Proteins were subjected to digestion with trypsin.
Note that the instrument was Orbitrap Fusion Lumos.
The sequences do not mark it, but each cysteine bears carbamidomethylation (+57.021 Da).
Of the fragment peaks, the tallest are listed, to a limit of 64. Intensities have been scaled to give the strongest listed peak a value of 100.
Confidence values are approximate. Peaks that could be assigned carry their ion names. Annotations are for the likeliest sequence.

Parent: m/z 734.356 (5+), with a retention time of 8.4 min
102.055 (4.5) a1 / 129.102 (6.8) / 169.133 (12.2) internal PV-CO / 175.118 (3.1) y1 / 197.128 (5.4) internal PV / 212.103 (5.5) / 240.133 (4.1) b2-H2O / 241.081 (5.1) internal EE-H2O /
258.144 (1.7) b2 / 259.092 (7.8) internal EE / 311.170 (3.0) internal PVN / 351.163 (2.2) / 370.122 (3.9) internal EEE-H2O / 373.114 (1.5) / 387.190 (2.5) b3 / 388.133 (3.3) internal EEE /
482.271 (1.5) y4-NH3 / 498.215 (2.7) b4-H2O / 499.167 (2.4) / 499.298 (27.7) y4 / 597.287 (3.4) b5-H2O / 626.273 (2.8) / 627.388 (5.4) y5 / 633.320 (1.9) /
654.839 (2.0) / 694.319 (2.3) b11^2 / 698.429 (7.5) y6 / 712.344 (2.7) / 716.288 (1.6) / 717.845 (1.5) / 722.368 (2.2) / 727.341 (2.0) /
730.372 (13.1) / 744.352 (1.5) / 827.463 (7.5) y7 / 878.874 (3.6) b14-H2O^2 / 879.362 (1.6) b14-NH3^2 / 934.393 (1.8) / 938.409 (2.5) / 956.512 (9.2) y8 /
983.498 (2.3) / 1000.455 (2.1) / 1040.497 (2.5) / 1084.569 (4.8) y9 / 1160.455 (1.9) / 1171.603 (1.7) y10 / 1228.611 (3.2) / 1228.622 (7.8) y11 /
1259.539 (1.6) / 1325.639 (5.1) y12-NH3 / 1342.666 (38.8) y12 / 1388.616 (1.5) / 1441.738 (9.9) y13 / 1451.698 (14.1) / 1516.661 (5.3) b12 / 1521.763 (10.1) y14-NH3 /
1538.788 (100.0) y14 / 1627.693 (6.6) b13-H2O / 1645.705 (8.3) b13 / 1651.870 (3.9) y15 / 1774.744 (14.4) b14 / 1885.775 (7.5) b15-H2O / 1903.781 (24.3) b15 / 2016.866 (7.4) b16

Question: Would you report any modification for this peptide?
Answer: No, none to report.

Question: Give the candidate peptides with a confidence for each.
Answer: {"EKEEVEKQEEEEEEELLPVNGSQEEAKPQVR": 0.99}

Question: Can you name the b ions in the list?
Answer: b2, b3, b11, b12, b13, b14, b15 and b16.

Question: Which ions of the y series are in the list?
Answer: y1, y4, y5, y6, y7, y8, y9, y10, y11, y12, y13, y14 and y15.

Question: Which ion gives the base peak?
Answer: m/z 1538.788 is assigned as y14, that is, the last 14 residues (PVNGSQEEAKPQVR), charge 1+.